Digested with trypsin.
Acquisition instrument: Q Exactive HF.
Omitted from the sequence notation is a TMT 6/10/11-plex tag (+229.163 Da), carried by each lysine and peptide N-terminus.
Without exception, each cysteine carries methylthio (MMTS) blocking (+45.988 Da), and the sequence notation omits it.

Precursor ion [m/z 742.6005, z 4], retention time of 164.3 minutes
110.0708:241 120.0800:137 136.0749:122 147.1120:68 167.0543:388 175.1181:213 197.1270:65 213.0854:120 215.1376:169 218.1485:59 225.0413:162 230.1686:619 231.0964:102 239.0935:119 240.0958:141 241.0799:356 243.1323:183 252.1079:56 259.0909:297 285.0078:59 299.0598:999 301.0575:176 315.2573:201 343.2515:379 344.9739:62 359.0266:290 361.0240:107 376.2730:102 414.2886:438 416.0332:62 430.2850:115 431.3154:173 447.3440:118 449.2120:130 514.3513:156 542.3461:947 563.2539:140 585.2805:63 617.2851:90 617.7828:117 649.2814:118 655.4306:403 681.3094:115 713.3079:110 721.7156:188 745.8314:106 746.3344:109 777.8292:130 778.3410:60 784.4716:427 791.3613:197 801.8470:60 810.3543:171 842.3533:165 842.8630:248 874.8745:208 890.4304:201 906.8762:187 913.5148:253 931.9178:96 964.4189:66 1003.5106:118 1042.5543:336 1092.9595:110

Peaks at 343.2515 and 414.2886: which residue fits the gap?
Gap 71.0371: alanine (A), residue mass 71.0371.

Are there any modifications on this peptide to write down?
Yes. Modification list: oxidation on M15 and oxidation on M18.

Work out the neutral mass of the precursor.
With 1.00728 as the proton mass, (m/z − 1.00728) × 4 = 2966.373 Da.

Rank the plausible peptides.
1. IAQLEEELEEEQGNM[Oxidation]EAM[Oxidation]SDRVR - 99%

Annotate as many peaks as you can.
y1 at 175.1181, intact tag at 230.1686, a1 at 315.2573, b1 at 343.2515, b2 at 414.2886, y3 at 430.2850, a3 at 514.3513, b3 at 542.3461, y11-CH4SO^2 at 617.2851, y11-CH4SO^2 iso1 at 617.7828, y11^2 at 649.2814, b4 at 655.4306, y12-CH4SO^2 at 681.3094, y12^2 at 713.3079, y13-CH4SO^2 at 745.8314, y13-CH4SO^2 iso1 at 746.3344, y13^2 at 777.8292, b5 at 784.4716, y14-CH4SO^2 at 810.3543, y14^2 at 842.3533, y15-CH4SO^2 at 874.8745, y15^2 at 906.8762, b6 at 913.5148, b7 at 1042.5543

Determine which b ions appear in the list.
b1, b2, b3, b4, b5, b6 and b7.